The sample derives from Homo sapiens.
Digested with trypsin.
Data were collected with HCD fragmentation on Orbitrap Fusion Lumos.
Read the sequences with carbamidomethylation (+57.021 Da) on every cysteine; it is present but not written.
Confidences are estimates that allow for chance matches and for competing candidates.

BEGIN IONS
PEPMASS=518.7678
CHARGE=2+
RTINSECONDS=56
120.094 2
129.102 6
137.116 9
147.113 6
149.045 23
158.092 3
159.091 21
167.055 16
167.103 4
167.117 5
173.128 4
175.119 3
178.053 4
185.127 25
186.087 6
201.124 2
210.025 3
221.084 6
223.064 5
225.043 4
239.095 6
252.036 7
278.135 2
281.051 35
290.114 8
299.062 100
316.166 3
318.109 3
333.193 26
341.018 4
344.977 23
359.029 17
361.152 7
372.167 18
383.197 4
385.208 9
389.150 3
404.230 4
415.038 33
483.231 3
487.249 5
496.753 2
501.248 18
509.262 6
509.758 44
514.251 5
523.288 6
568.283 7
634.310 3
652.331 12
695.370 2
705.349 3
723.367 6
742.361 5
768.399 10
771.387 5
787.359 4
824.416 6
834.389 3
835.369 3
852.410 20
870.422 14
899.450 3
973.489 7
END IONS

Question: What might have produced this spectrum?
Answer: R(+10.01)QVEEAER(+10.01) (99%)

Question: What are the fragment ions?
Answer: 167.117 is y1-H2O | 185.127 is y1 | 385.208 is y3 | 509.758 is prec-H2O^2 | 514.251 is y4 | 523.288 is b4 | 652.331 is b5 | 695.370 is a6 | 723.367 is b6 | 742.361 is y6 | 824.416 is a7 | 852.410 is b7 | 870.422 is y7

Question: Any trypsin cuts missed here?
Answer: No site was missed.

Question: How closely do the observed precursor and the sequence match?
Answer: The calculated m/z comes out at 518.7679, for an error of -0.2 ppm.

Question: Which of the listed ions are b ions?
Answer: b4, b5, b6 and b7.